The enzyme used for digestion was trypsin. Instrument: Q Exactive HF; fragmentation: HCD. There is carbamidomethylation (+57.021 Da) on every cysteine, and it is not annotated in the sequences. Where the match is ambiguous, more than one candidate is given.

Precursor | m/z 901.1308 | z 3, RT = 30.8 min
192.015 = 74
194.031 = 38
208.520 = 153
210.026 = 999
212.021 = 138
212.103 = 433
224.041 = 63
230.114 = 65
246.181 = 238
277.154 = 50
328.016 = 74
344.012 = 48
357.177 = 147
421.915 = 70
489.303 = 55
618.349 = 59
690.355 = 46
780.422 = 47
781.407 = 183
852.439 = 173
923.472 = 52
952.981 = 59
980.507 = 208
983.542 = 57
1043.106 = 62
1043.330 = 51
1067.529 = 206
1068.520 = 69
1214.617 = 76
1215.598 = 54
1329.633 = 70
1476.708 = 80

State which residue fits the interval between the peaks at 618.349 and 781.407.
The residue mass of tyrosine (Y) is 163.063, which matches the gap of 163.058.

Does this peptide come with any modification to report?
No.

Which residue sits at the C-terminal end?
Lysine [K].

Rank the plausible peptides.
GTAVNELIKGIEFDFSGAAYEKDVK, probability 99%

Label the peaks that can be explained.
y2	246.181
y4	489.303
y5	618.349
y6	781.407
y7	852.439
y8	923.472
y9	980.507
y10	1067.529
y11	1214.617
y12	1329.633
y13	1476.708
b3	230.114
b10	983.542
b3-H2O	212.103
b8-H2O	780.422
NEL internal	357.177

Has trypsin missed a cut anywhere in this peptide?
n = 2; after K9 and K22.

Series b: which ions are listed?
b3 and b10.